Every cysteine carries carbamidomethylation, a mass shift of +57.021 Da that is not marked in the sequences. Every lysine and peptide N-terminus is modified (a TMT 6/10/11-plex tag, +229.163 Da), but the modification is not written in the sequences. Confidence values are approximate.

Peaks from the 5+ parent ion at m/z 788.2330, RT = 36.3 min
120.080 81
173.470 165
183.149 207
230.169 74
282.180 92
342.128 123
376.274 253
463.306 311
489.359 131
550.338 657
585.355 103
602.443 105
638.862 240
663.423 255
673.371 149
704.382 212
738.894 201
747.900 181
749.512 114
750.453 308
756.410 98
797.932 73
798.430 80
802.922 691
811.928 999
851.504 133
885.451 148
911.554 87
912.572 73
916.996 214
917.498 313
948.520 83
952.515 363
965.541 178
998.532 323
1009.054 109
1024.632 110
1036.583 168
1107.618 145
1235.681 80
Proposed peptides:
1. AAAAAVQVLHDMSQPIALTDTAALLQAANTSLSSK (firm, 99%)
Modified residues: only the fixed ones
Formula: C165[13C]8H292N44[15N]2O55S
Monoisotopic mass: 3936.1396 Da
Explained intensity: 78%
From protein: T-complex protein 1 subunit delta (CTHT_0054460, G0SBR0)
Protein positions: 156-190
Protein's organism: Chaetomium thermophilum
Order taken from the database: A1-A5, V6-V8, H10-D11, P15-I16, T19-L25
Peaks accounted for: 230.17 is tag ion | 282.18 is int(PIA) | 376.27 is y1 | 463.31 is y2 | 550.34 is y3 | 585.36 is b5 | 638.86 is b11^2 | 663.42 is y4 | 704.38 is b12^2 | 738.89 is b13-H2O^2 | 747.90 is b13^2 | 750.45 is y5 | 802.92 is b14-H2O^2 | 811.93 is b14^2 | 851.50 is y6 | 911.55 is b8 | 917.00 is b16^2 | 917.50 is b16^2 13C | 948.52 is y7-NH3 | 952.52 is b17^2 | 965.54 is y7 | 1009.05 is b18^2 | 1024.63 is b9 | 1036.58 is y8 | 1107.62 is y9 | 1235.68 is y10

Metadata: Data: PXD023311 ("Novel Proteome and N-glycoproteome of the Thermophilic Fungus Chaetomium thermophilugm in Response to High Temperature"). In terms of species, the sample is from Thermochaetoides thermophila. Recorded for this sample: strain: CGMCC 3.17990; material: mycelium; medium: CCM medium; time: 3 days growth; temperature: 30, 50 and 55 °C mixed in one TMT set; fraction: 8. Digestion enzyme: trypsin. Note that the data were acquired on Q Exactive Plus with HCD fragmentation.